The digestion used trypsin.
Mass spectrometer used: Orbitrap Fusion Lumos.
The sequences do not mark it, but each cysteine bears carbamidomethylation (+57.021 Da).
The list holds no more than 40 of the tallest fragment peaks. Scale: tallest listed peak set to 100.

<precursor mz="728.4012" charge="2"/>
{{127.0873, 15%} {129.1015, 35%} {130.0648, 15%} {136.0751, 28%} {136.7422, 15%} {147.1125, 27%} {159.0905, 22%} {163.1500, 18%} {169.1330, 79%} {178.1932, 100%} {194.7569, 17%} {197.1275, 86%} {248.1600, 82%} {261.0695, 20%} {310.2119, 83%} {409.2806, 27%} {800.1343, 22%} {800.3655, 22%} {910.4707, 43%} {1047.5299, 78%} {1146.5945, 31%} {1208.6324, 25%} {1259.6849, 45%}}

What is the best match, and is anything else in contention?
* PVLVHTFWIDTK [near certain, 99%]

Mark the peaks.
129.1015 = y1-H2O, 147.1125 = y1, 159.0905 = Imm-W, 169.1330 = a2, 197.1275 = b2, 248.1600 = y2, 310.2119 = b3, 409.2806 = b4, 910.4707 = y7, 1047.5299 = y8, 1146.5945 = y9, 1208.6324 = b10, 1259.6849 = y10

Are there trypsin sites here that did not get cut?
No, none.